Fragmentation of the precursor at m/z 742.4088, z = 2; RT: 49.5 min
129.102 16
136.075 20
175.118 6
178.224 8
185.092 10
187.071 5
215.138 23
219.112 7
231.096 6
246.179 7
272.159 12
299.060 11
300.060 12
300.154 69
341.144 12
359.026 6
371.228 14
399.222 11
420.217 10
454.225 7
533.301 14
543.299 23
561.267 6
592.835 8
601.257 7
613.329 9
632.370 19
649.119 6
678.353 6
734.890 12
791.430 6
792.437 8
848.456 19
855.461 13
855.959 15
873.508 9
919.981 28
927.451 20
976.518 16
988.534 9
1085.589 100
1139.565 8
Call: ADLVPDQIVLASSR - 99%
Modified residues: none; Theoretical neutral mass: 1482.8042 Da; Backbone bonds with an ion: 9 of 13; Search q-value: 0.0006; Precursor neutral mass: 1482.803 Da; Order not shown by the fragments: A1-D2, Q7-I8, A11-S13
Annotated peaks:
  175.118 y1
  187.071 b2
  272.159 a3
  300.154 b3
  341.144 internal-PDQ
  371.228 a4
  399.222 b4
  420.217 y4
  454.225 internal-PDQI
  533.301 y5
  543.299 y10^2+
  592.835 y11^2+
  632.370 y6
  873.508 y8
  988.534 y9
  1085.589 y10

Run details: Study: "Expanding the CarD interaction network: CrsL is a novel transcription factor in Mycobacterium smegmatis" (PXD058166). Organism(s): Mycolicibacterium smegmatis. Recorded for this sample: material: cells; genotype: CarD-FLAG; treatment: anhydrotetracycline induction; dose: 1 ng/mL anhydrotetracycline; time: exponential phase (6 h); medium: Middlebrook 7H9 with 0.2% glycerol and 0.05% Tween 80; extract: anti-FLAG immunoprecipitation eluate. The enzyme used for digestion was trypsin. Peptides were fragmented with HCD and the spectra were recorded on Orbitrap Fusion Lumos.